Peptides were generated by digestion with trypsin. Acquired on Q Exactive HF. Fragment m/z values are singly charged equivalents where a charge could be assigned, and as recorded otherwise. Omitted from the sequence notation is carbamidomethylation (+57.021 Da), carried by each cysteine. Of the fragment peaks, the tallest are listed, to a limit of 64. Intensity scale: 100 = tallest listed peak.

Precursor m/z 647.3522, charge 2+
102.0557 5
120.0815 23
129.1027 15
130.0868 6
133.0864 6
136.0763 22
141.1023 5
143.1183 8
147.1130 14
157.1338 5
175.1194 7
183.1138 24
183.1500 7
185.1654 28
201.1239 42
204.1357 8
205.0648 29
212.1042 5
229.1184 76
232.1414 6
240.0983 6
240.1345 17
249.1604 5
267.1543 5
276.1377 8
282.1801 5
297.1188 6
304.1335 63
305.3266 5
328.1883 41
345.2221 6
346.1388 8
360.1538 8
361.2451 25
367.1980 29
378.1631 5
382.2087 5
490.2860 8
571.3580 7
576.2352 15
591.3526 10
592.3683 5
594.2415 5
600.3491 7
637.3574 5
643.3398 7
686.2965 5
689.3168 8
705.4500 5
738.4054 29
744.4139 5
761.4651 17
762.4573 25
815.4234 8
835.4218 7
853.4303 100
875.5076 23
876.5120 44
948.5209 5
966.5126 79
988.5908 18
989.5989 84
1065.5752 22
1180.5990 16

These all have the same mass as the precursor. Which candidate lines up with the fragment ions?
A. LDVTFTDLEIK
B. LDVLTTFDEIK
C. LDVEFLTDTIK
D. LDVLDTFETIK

Result: D, LDVLDTFETIK.

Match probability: 99%
Interpreted peaks: 102.0557 E immonium | 120.0815 F immonium | 129.1027 y1-H2O | 130.0868 y1-NH3 | 147.1130 y1 | 201.1239 a2 | 229.1184 b2 | 328.1883 b3 | 360.1538 int. TFE-H2O | 361.2451 y3 | 378.1631 int. TFE | 490.2860 y4 | 637.3574 y5 | 738.4054 y6 | 835.4218 y7-H2O | 853.4303 y7 | 966.5126 y8 | 1065.5752 y9 | 1180.5990 y10